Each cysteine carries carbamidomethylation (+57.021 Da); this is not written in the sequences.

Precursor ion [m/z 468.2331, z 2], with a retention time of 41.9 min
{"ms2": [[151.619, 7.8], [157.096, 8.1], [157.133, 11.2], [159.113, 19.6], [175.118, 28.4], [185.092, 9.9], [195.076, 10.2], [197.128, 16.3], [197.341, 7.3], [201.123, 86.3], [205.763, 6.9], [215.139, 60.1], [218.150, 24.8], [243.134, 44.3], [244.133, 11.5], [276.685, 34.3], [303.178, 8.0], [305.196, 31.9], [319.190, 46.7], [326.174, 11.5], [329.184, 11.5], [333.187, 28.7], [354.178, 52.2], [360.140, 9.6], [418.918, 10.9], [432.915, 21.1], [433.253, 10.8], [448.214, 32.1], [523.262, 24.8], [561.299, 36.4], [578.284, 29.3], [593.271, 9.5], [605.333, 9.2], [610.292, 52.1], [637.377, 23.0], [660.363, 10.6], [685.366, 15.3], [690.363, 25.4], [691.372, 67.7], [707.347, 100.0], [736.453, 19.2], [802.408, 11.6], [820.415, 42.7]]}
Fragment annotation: y1 +R (175.118) | y4 +NAY (523.262) | y5 +S (610.292) | y6 +P (707.347) | y6^2+ (354.178) | b3 +DIP (326.174) | y5-NH3 (593.271) | y7-H2O (802.408) | a2 (201.123)
Proposed sequence: DIPSNAYR
Confidence in the match: high
Other contenders: -
Modified residues: none
Molecular formula: C40H62N12O14
Backbone bonds with an ion: 4 of 7
Source protein: PUA domain-containing protein (aq_533, O66815)
Location: 86-93
Taxon: Aquifex aeolicus
Residues whose order the peaks leave open: D1-I2, N5-Y7

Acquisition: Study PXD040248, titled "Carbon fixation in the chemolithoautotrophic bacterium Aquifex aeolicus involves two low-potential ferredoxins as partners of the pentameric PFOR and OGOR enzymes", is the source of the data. The material is from Aquifex aeolicus. The sample: strain: VF5; material: cells; medium: SME mineral medium with H2/CO2 and thiosulfate; time: late exponential phase; extract: soluble fraction. The digesting enzyme was trypsin. Recorded with HCD fragmentation (instrument: Q Exactive).